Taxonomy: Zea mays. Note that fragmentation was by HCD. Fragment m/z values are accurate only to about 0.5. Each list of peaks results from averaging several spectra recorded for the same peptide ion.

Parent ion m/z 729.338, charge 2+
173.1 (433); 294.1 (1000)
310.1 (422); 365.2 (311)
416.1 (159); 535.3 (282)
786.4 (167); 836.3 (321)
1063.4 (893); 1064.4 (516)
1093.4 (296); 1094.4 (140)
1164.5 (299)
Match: AEGHDYYSIGAFK (90%)
Calculated mass: 1456.6623 Da; Bond coverage: 5 of 12
Annotation: a2 = 173.1; y2 = 294.1; y3 = 365.2; y5 = 535.3; b7 = 836.3; y9 = 1063.4; y9 isotope = 1064.4; b10 = 1093.4; b10 isotope = 1094.4; b11 = 1164.5